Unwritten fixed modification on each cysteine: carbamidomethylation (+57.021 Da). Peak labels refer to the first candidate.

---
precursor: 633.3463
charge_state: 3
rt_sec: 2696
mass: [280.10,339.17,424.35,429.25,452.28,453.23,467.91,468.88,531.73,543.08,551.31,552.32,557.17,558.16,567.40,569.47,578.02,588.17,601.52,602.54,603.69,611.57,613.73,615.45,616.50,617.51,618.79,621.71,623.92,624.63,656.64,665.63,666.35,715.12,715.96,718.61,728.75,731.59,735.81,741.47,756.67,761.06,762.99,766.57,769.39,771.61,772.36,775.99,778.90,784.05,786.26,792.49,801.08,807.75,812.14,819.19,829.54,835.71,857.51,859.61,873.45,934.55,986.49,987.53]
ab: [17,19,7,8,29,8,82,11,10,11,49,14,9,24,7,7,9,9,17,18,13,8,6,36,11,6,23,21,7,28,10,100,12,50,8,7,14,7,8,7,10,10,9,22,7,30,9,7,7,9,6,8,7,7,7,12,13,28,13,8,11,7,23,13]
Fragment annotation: y8+ = 857.51, y8++ = 429.25, y9+ +E = 986.49, y11++ +GA = 558.16, y12++ +S = 601.52, y13++ +Q = 665.63, y14++ +V = 715.12, y15++ +L = 771.61, y16++ +Q = 835.71, b5+ = 569.47, b15++ = 775.99, y7-NH3+ = 741.47, b3-H2O+ = 339.17, b4-H2O+ = 452.28, b5-H2O+ = 551.31, b5-H2O+ isotope = 552.32, y9+ isotope = 987.53
Ranking: {"EVQLVQSGAEVKKPGESL": 0.99}
Elemental formula: C82H140N22O29
Calculated mass: 1897.0157 Da
Mass error: +0.7 ppm
Bonds covered: 9 of 17
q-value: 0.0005
Cleavage: one end was not made by the enzyme
Order taken from the database: E1-V2, G8-A9, V11-G15, E16-L18

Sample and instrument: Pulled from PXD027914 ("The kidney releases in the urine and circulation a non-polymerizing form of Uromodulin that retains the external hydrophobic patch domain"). Taxonomy: Homo sapiens. Sample conditions: method: Orbitrap Fusion Lumos, chymotrypsin digest, CID. The peptides come from proteins digested with chymotrypsin. Fragmentation | CID. Expect fragment mass errors of up to 0.5 m/z.